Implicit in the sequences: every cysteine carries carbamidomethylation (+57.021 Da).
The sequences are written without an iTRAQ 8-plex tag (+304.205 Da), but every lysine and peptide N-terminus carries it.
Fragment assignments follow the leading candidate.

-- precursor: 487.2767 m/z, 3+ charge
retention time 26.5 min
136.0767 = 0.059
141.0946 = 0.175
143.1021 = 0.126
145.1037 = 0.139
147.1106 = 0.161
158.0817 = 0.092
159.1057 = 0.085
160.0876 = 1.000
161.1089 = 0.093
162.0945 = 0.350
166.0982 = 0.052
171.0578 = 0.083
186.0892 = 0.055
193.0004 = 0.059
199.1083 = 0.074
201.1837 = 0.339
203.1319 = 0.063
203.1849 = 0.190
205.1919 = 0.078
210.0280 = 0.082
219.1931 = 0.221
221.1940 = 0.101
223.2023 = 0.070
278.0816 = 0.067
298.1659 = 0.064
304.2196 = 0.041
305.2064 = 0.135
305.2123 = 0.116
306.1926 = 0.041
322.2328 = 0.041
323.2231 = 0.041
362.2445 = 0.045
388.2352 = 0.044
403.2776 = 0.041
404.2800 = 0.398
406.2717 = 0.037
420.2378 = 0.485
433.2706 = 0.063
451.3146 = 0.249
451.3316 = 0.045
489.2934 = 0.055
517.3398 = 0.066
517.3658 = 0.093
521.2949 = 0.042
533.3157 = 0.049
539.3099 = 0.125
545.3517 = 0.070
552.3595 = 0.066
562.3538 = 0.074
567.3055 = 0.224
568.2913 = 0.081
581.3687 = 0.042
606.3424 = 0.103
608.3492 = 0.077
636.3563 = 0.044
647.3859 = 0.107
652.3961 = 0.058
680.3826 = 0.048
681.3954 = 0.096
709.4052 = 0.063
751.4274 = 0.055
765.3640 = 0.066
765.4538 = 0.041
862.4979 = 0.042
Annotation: y1 (451.3146), y3 (709.4052), b1 (420.2378), b2 (567.3055), b3 (680.3826), b4 (751.4274), y2-H2O (562.3538), a2 (539.3099), a3 (652.3961), intact tag (305.2123)
Putative peptide: DFLAEEK, probability 98%
Monoisotopic mass: 1458.8180 Da; Precursor mass error: -6.6 ppm; Bonds covered: 5 of 6; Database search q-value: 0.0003; Measured neutral mass: 1458.808 Da

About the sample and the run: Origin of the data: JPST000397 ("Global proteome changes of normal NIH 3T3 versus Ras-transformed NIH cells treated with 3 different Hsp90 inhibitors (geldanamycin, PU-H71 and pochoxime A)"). Biological source: Mus musculus. Sample details: material: cultured fibroblast cells; time: 24 h treatment; medium: DMEM with 10% fetal bovine serum; mixed in run: normal NIH-3T3 and Ras-transformed NIH-3T3 cells treated with vehicle (DMSO), geldanamycin, PU-H71 or pochoxime A. Digestion protease: trypsin. The mass spectrometer used for acquisition was TripleTOF 5600.